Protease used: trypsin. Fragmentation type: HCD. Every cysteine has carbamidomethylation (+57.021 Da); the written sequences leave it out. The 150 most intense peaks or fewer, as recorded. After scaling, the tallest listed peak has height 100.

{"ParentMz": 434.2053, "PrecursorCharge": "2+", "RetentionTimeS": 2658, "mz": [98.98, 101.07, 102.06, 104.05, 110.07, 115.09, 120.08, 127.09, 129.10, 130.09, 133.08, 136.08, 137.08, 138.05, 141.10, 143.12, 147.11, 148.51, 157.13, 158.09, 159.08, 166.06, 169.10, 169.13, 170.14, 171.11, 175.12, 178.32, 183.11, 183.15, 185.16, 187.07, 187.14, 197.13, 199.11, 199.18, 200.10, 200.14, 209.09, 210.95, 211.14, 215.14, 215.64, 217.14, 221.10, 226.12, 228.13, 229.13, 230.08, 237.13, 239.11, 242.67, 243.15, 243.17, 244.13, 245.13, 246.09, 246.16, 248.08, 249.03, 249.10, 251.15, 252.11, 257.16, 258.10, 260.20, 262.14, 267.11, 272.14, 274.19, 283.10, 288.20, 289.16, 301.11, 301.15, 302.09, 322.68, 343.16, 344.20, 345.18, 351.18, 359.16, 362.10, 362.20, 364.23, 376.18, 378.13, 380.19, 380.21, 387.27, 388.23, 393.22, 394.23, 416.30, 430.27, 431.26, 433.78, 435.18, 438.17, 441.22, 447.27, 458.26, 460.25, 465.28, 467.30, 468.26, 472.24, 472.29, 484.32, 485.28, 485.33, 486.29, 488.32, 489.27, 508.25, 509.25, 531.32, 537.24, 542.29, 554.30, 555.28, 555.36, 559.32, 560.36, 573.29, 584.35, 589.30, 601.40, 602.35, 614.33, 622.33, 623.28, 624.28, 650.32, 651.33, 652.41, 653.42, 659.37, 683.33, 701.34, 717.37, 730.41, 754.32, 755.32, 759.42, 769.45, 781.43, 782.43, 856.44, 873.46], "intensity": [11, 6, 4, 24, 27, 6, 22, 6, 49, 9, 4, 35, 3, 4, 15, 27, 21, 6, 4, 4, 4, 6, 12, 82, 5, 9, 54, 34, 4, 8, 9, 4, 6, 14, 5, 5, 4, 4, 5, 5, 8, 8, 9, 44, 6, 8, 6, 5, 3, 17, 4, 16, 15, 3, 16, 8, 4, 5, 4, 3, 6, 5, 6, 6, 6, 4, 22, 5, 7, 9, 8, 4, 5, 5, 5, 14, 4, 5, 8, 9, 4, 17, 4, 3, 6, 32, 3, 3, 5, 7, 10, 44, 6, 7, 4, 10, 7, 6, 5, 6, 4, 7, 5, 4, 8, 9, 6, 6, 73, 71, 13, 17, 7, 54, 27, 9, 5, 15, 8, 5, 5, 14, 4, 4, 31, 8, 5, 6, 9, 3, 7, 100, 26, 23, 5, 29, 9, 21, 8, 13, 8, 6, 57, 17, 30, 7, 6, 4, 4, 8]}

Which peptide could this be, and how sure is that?
- LMDDFAR (99%)

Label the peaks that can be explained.
y1: 175.12
y2: 246.16
y3: 393.22
y4: 508.25
y5: 623.28
y6: 754.32
b2: 245.13
y1-NH3: 158.09
y2-NH3: 229.13
a2: 217.14
internal MDD: 362.10
internal DDF: 378.13
imm(M): 104.05
imm(F): 120.08
y3 M+1: 394.23
y4 M+1: 509.25
y5 M+1: 624.28
y6 M+1: 755.32

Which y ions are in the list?
y1, y2, y3, y4, y5 and y6.

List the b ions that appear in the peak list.
b2.

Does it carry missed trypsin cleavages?
It has none.

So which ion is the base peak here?
m/z 623.28 corresponds to y5, i.e. the last 5 residues (DDFAR), charge 1+.